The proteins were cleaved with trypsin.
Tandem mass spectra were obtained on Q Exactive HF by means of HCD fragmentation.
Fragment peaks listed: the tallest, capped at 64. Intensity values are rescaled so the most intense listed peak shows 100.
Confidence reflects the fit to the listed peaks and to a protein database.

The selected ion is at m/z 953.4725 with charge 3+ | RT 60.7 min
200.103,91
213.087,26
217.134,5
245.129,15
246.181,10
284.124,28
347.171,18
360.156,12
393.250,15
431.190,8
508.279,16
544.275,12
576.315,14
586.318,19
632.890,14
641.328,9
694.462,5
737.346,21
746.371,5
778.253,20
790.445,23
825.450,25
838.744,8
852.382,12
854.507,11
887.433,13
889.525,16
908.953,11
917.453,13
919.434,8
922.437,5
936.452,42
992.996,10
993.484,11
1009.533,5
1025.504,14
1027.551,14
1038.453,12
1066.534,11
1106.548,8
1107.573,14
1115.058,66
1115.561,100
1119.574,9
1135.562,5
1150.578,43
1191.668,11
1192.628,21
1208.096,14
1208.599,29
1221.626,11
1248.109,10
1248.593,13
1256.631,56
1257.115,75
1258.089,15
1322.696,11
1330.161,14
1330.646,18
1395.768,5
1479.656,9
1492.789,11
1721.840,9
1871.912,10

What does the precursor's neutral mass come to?
Taking the proton mass 1.00728 off the m/z and then multiplying by 3 gives 2857.396 Da.

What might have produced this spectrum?
AQFPDAPFIPRPGQINAWDNDDFVK, near certain

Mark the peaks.
y2 246.181
y3 393.250
y4 508.279
y6 737.346
y7 852.382
y8 1038.453
y16 1871.912
y16++ 936.452
y17++ 992.996
y18++ 1066.534
y19++ 1115.058
y20++ 1150.578
y21++ 1208.096
y22++ 1256.631
y23++ 1330.161
b2 200.103
b3 347.171
y19-NH3++ 1106.548
y22-NH3++ 1248.109
internal-PDA 284.124
internal-FPD 360.156
internal-FPDA 431.190
internal-PDAPFI 641.328
y19++ isotope 1115.561
y21++ isotope 1208.599

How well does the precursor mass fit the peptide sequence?
That is an error of +4.6 ppm, since the calculated m/z is 953.4681.